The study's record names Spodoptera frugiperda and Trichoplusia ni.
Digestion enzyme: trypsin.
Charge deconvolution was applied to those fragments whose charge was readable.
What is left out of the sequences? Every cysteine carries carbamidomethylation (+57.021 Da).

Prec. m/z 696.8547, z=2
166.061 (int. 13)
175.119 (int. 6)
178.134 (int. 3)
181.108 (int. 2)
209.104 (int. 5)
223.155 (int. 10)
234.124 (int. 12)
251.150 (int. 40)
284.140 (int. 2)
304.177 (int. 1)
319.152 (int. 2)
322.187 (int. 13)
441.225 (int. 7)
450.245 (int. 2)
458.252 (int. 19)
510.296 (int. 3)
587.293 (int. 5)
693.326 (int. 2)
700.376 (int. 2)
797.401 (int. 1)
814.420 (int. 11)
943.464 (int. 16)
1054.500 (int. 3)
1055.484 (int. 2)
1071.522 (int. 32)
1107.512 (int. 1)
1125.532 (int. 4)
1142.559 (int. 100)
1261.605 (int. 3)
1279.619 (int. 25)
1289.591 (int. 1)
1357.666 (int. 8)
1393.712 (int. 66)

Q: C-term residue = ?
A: It is arginine (R).

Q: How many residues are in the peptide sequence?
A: A total of 11 residues.

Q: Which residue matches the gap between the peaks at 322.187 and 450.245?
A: Subtraction gives 128.058, which matches the residue mass of glutamine (Q) (128.059).

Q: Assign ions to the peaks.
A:
ion	m/z
y1+	175.119
HA-CO internal	181.108
HA internal	209.104
a2+	223.155
b2+	251.150
PW internal	284.140
b3-H2O+	304.177
b3+	322.187
y3-NH3+	441.225
b4+	450.245
y3+	458.252
y4+	587.293
b6+	693.326
y5+	700.376
y6-NH3+	797.401
y6+	814.420
y7+	943.464
y8-NH3+	1054.500
y8+	1071.522
y9-NH3+	1125.532
y9+	1142.559
y10-H2O+	1261.605
y10+	1279.619

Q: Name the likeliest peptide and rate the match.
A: {"LHAQENIEPWR": "99%"}

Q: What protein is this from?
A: Ubiquitin domain-containing protein 2 (LOC118276128, A0A9R0DEI5, Spodoptera frugiperda), residues 186 to 196 (other genes whose proteins hold it: 1).